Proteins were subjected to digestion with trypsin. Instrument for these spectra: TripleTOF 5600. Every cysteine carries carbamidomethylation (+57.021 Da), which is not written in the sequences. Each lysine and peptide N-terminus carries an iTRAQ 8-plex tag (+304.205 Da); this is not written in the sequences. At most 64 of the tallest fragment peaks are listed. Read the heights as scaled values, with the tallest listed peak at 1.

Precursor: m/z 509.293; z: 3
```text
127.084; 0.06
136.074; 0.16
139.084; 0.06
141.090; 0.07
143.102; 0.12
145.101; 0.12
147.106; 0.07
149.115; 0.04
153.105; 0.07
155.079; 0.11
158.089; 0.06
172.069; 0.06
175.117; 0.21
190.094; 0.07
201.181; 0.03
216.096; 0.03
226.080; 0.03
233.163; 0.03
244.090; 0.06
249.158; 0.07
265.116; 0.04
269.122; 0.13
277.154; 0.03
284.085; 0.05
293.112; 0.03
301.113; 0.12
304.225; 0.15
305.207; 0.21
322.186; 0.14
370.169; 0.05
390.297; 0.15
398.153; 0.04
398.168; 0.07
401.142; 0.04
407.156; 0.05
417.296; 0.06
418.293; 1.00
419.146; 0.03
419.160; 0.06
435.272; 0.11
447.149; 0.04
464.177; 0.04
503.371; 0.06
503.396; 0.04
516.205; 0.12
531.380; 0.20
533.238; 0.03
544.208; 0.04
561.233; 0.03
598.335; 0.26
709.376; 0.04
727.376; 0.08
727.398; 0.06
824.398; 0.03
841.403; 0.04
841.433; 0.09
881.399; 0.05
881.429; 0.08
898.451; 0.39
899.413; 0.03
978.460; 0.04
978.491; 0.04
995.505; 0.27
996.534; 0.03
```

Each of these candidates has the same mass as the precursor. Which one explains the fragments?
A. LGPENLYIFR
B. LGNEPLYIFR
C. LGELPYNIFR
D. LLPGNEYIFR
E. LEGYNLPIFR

Result: D, LLPGNEYIFR.

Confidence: almost certain, 99%
Assigned peaks:
136.07 → imm(Y)
158.09 → y1-NH3
175.12 → y1
216.10 → internal NE-CO
226.08 → internal NE-H2O
244.09 → internal NE
249.16 → internal YI-CO
265.12 → internal EY-CO
269.12 → internal PGN
277.15 → internal YI
293.11 → internal EY
301.11 → internal GNE
322.19 → y2
390.30 → a1
398.17 → internal PGNE
407.16 → internal NEY
418.29 → b1
435.27 → y3
464.18 → internal GNEY
531.38 → b2
561.23 → internal PGNEY
598.34 → y4
709.38 → y5-H2O
727.38 → y5
824.40 → y6-NH3
841.43 → y6
881.43 → y7-NH3
898.45 → y7
978.46 → y8-NH3
995.51 → y8